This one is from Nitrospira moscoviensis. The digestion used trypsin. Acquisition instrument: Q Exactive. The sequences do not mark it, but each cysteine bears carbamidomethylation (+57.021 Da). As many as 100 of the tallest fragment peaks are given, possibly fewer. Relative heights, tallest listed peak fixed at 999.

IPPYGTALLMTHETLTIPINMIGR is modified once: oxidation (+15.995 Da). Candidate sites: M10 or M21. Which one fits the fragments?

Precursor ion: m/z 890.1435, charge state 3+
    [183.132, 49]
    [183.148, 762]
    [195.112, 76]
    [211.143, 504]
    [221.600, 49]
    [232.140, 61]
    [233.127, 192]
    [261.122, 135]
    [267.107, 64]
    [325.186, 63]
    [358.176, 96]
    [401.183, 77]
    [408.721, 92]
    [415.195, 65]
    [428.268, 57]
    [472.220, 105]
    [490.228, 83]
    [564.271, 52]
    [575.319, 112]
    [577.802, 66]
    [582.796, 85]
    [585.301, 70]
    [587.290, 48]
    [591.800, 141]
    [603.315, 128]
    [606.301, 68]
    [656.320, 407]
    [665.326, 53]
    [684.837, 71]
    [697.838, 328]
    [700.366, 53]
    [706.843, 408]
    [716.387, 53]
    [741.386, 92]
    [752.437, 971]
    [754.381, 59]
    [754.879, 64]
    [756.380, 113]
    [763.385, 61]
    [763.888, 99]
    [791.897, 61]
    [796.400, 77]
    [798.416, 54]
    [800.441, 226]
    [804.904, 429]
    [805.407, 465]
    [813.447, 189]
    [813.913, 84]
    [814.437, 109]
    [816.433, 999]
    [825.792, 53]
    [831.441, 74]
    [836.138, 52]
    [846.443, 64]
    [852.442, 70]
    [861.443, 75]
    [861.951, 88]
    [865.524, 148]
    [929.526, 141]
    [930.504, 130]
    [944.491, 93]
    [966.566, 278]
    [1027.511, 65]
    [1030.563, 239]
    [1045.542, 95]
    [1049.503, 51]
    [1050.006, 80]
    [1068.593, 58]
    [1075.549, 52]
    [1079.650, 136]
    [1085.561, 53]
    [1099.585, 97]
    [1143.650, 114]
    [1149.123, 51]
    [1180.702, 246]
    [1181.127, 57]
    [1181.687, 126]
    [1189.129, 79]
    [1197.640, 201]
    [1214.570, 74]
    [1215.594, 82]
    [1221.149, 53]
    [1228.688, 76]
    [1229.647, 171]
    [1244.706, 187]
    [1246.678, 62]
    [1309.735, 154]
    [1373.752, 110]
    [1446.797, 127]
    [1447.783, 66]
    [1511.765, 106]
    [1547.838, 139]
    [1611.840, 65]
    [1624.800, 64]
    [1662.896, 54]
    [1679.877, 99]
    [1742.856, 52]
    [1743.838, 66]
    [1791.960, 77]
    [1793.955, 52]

site: M21 | peptide: IPPYGTALLMTHETLTIPINM[+15.9949]IGR. The ion evidence from y7 at 816.433, y9 at 1030.563 and y11 at 1244.706 matches a modified M21 and not a modification on M10.

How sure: firm, 99%
Marked peaks:
| m/z | ion |
|---|---|
| 183.148 | a2 |
| 211.143 | b2 |
| 232.140 | y2 |
| 325.186 | internal PIN |
| 358.176 | internal PPY |
| 408.721 | y7^2 |
| 415.195 | internal PPYG |
| 472.220 | internal PINM[+15.9949] |
| 490.228 | internal PYGTA |
| 585.301 | internal PINM[+15.9949]I |
| 603.315 | internal PYGTAL |
| 606.301 | y5 |
| 700.366 | b7 |
| 752.437 | y7-CH4SO |
| 754.381 | b14-H2O^2 |
| 754.879 | b14-H2O^2 isotope |
| 763.385 | b14^2 |
| 763.888 | b14^2 isotope |
| 813.447 | b8 |
| 816.433 | y7 |
| 852.442 | y23^3 |
| 861.443 | b16-H2O^2 |
| 861.951 | b16-H2O^2 isotope |
| 865.524 | y8-CH4SO |
| 929.526 | y8 |
| 966.566 | y9-CH4SO |
| 1030.563 | y9 |
| 1079.650 | y10-CH4SO |
| 1099.585 | y20^2 |
| 1143.650 | y10 |
| 1149.123 | y21-CH4SO^2 |
| 1180.702 | y11-CH4SO |
| 1181.127 | y21^2 |
| 1197.640 | y22-CH4SO^2 |
| 1221.149 | y22-NH3^2 |
| 1229.647 | y22^2 |
| 1244.706 | y11 |
| 1309.735 | y12-CH4SO |
| 1373.752 | y12 |
| 1446.797 | y13-CH4SO |
| 1611.840 | y14 |